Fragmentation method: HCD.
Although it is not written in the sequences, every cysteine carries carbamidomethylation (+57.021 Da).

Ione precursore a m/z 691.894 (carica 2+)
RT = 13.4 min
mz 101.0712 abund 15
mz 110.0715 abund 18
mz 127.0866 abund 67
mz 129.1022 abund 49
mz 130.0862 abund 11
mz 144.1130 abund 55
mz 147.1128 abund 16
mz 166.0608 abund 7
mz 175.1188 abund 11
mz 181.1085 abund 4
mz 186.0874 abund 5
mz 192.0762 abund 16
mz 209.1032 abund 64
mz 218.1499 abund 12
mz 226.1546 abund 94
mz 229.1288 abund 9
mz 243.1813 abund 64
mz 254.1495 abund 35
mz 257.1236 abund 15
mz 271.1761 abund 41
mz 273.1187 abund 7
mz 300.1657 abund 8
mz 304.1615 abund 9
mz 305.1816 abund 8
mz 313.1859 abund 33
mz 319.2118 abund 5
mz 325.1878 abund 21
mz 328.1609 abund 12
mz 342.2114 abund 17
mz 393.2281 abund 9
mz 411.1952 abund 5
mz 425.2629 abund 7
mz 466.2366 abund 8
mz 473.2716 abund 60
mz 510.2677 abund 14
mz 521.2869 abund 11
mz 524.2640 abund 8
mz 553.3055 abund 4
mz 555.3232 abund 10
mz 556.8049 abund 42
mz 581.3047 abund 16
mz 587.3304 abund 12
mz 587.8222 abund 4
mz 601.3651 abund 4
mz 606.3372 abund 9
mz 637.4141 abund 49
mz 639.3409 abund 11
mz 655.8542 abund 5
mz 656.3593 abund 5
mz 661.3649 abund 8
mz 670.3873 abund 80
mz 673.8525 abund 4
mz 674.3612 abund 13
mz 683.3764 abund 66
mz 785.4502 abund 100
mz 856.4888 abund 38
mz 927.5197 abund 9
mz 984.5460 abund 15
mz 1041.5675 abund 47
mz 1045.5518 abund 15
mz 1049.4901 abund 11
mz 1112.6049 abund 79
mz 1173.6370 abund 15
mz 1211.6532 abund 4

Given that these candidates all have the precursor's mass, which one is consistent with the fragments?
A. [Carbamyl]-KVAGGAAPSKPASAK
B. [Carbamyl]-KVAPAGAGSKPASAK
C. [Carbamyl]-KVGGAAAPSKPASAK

A; [Carbamyl]-KVAGGAAPSKPASAK.

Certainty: 99%
Fragment assignments: y1+ (147.1128), y2+ (218.1499), y3+ (305.1816), y5+ (473.2716), y6+ (601.3651), y8+ (785.4502), y8++ (393.2281), y9+ (856.4888), y10+ (927.5197), y11+ (984.5460), y12+ (1041.5675), y12++ (521.2869), y13+ (1112.6049), y13++ (556.8049), y14++ (606.3372), b2+ (271.1761), b3+ (342.2114), y1-H2O+ (129.1022), y1-NH3+ (130.0862), y7-H2O+ (670.3873), b2-NH3+ (254.1495), b3-NH3+ (325.1878), b6-NH3+ (510.2677), b7-NH3+ (581.3047), a1+ (144.1130), a2+ (243.1813), parent-NH3++ (683.3764), internal AGG (186.0874), internal KP (226.1546), internal AGGA (257.1236), internal PSK (313.1859)